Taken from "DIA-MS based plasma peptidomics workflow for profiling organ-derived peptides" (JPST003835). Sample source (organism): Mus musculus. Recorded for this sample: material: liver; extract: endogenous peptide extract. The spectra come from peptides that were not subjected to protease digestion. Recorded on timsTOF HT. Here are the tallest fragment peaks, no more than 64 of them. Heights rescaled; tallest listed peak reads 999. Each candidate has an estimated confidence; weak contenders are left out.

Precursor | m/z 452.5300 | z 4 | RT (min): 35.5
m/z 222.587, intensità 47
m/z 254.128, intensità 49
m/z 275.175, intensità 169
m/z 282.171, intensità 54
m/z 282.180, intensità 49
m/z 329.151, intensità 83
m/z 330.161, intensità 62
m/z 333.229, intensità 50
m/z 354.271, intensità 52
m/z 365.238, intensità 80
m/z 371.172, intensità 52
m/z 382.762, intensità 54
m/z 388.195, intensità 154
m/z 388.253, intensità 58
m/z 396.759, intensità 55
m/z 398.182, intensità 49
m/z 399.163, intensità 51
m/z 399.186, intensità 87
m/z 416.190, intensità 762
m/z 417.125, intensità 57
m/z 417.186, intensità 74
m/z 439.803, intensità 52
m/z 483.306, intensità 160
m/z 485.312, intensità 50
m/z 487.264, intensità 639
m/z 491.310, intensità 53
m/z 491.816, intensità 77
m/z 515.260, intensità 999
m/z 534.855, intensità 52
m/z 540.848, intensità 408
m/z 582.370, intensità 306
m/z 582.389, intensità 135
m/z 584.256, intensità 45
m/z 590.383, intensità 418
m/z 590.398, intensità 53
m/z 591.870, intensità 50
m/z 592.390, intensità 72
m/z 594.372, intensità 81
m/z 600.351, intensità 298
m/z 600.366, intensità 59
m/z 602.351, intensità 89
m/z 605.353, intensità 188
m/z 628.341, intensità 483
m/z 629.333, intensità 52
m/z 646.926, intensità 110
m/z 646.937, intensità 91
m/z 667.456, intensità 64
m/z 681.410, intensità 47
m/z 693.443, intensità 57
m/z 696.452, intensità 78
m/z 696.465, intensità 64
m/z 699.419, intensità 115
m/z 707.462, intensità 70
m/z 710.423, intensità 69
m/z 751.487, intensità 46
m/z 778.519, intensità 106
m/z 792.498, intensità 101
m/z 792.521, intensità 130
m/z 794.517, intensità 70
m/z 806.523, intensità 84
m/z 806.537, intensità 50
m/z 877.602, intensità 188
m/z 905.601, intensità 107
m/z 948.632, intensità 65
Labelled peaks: 275.175 (y3 +AGK), 388.253 (y4 +I), 491.310 (y9++), 540.848 (y10++ +V), 590.383 (y11++ +V), 646.926 (y12++ +I), 696.452 (y13++ +V), 329.151 (b3 +RGD), 416.190 (b4 +S), 515.260 (b5 +V), 628.341 (b6 +I), 605.353 (b11++), 710.423 (b13++ +PL), 398.182 (b4-H2O), 399.163 (b4-NH3), 388.195 (a4), 487.264 (a5), 483.306 (int. VLRN)
Best match: RGDSVIVVLRNPLIAGK (confidence 99%)
Mods: none; Share of listed intensity explained: 57%; Backbone bonds with an ion: 9 of 16; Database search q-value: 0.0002; Taxon: Mus musculus; Measured neutral mass: 1806.091 Da